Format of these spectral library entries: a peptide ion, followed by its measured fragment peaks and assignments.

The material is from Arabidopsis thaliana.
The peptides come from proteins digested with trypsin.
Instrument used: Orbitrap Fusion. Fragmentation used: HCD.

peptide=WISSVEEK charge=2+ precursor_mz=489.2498
86.096 22 imm L/I
102.055 9 imm E
110.071 18
119.678 8
120.080 31
129.102 23 y1-H2O
130.065 19
132.081 16
141.102 12
147.113 12 y1
156.076 12
159.091 62 imm W
170.060 46
181.631 29
187.086 18
200.144 12
219.149 22
227.155 15
240.807 10
254.068 8
255.149 47
258.146 22 y2-H2O
272.176 96 a2
276.156 26 y2
283.148 10
300.171 11 b2
387.188 18 y3-H2O
403.178 9
417.348 8
425.238 8
466.742 9
470.214 8
529.299 25
591.301 17 y5
605.750 8
678.331 100 y6
731.358 19
791.417 36 y7
ID confidence: 0.99

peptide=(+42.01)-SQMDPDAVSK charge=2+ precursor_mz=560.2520
84.045 14 imm Q-NH3
101.072 23 imm Q
102.056 6 a1
112.041 22
129.068 47
129.104 6 y1-H2O
130.052 8 b1
147.115 6 y1
167.084 6
198.090 5
212.106 8
213.090 8 int. DP
216.138 4 y2-H2O
234.148 29 y2
240.102 74 b2-H2O
243.084 6
258.113 12 b2
284.129 20 int. PDA
308.674 13 y6²⁺
328.120 5 int. DPD
333.219 12 y3
355.204 10
357.129 7
358.113 8
375.140 6 int. QMD
383.199 13 int. PDAV
399.158 15 int. DPDA
404.258 18 y4
470.233 8 int. PDAVS
486.735 17 y9-H2O²⁺
498.228 8
519.287 5 y5
530.200 7
570.196 5
598.329 5 y6-H2O
616.341 100 y6
629.271 8
731.370 38 y7
862.413 30 y8
973.447 7 y9-NH3
ID confidence: 0.99

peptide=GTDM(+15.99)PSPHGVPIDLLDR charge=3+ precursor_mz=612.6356
113.071 7
131.081 11 a2
141.066 16 b2-H2O
175.119 26 y1
181.619 19
181.639 14
182.045 17
183.149 10
235.121 9 int. PH
243.133 8
256.093 25 b3-H2O
258.107 10
263.071 10 int. DM(+15.99)
274.104 17 b3
326.172 12 int. PID
354.165 9
371.191 12
391.210 11 int. PHGV
403.133 14 b4-H2O
411.171 8 b8-H2O²⁺
416.683 9
421.243 20 y7²⁺
439.678 20 b9-H2O²⁺
476.223 8 int. PSPHG
516.318 18 y4
567.815 14 y10²⁺
572.811 11
575.298 16 int. PSPHGV
595.300 10
616.342 14 y11²⁺
616.845 14 y11²⁺ isotope
631.341 26 y5
699.881 8 y13-NH3²⁺
708.387 23 y13²⁺
750.408 8
782.401 10
839.425 10 y15²⁺
841.480 100 y7
997.566 29 y9
1232.689 9
ID confidence: 0.99

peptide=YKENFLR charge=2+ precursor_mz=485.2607
84.044 3 imm E-H2O
84.080 19 imm K-NH3
86.096 18 imm L/I
110.071 13
120.080 7 imm F
129.102 95
136.075 53 imm Y
158.092 4 y1-NH3
175.119 21 y1
181.630 11
200.139 7
228.134 3
244.165 6
247.143 4
275.140 7 b2-NH3
283.143 6
288.201 4 y2
289.182 5
292.165 6 b2
315.201 3
327.202 4
371.239 3
391.159 4 int. ENF
395.218 11 y6-NH3²⁺
399.233 7
403.729 31 y6²⁺
421.208 6 b3
435.273 6 y3
462.746 5
476.737 3
506.272 9
519.287 4
532.286 4 y4-NH3
549.314 29 y4
643.327 5
660.338 11
678.356 100 y5
742.397 5
806.449 18 y6
807.398 5
ID confidence: 0.99